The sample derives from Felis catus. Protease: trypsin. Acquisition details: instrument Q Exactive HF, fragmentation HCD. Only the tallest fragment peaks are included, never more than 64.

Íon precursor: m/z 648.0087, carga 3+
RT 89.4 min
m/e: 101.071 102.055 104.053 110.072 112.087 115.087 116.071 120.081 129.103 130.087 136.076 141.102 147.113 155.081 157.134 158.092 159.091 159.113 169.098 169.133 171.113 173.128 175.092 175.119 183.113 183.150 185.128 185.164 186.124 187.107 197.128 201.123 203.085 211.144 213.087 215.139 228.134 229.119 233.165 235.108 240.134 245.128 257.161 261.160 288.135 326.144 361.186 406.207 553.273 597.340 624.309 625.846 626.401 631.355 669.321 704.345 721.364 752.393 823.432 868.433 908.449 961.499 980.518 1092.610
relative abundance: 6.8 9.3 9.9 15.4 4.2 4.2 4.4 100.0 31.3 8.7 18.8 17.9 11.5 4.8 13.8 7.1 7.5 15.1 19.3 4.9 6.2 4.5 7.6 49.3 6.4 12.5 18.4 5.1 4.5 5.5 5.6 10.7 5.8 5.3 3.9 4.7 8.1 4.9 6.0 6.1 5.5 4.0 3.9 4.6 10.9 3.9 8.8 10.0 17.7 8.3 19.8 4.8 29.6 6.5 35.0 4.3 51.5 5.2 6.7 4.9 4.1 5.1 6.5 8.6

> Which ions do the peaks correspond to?
m/z 101.071: imm. Q
m/z 102.055: imm. E
m/z 112.087: imm. R-NH3
m/z 120.081: imm. F
m/z 136.076: imm. Y
m/z 141.102: int(PA-CO)
m/z 157.134: a2
m/z 158.092: y1-NH3
m/z 169.098: int(PA)
m/z 171.113: int(AV)
m/z 175.119: y1
m/z 185.128: b2
m/z 228.134: int(VQ)
m/z 233.165: int(LF-CO)
m/z 235.108: int(FS)
m/z 245.128: y2-NH3
m/z 257.161: int(QK)
m/z 261.160: int(LF)
m/z 361.186: y7^2
m/z 406.207: y4
m/z 553.273: y5
m/z 624.309: y6
m/z 704.345: y7-NH3
m/z 721.364: y7
m/z 868.433: y8
m/z 961.499: b8

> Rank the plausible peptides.
1. LAVQKYEELFPAFSGSR - high

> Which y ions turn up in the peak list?
y1, y4, y5, y6, y7 and y8.

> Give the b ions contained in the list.
b2 and b8.